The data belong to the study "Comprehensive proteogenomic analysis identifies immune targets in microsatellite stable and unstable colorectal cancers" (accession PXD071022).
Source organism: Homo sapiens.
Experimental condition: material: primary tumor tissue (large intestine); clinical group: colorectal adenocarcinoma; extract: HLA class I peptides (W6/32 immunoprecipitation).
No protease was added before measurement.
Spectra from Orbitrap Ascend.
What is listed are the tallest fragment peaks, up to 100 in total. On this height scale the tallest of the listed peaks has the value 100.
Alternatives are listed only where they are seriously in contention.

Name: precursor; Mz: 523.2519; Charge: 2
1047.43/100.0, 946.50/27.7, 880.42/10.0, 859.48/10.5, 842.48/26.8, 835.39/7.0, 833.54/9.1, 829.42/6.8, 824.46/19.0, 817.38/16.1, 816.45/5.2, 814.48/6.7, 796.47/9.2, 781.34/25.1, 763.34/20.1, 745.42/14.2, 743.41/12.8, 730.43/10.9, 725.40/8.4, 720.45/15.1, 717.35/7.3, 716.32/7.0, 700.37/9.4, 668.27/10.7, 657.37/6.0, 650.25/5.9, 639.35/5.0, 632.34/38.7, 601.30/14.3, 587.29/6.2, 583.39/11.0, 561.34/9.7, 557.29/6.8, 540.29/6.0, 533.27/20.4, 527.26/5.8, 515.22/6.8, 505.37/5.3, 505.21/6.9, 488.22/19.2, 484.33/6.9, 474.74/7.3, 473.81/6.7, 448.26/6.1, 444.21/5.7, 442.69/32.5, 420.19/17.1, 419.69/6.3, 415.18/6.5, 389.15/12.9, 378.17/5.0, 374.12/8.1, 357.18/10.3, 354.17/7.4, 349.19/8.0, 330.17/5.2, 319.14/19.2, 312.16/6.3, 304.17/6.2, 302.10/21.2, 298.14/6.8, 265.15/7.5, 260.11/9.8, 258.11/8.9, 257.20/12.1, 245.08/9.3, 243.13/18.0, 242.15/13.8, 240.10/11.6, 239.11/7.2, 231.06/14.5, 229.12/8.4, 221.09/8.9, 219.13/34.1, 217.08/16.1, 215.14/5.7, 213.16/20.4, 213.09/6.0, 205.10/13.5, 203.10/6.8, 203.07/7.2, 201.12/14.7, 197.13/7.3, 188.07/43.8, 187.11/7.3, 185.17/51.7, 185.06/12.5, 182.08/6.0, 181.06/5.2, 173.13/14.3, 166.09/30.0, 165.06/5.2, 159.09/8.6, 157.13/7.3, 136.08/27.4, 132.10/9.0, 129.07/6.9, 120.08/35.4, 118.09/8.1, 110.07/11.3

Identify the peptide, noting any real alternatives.
DEGHQTLVF (99%)

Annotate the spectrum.
110.07 = imm(H), 120.08 = imm(F), 166.09 = y1, 217.08 = a2, 245.08 = b2, 265.15 = y2, 302.10 = b3, 650.25 = b6-18, 668.27 = b6, 763.34 = b7-18, 781.34 = b7, 880.42 = b8
Probably co-isolated: DDALVITHY [z=2] - 182.08 = y1, 231.06 = b2, 319.14 = y2, 415.18 = b4, 420.19 = y3, 533.27 = y4, 632.34 = y5, 745.42 = y6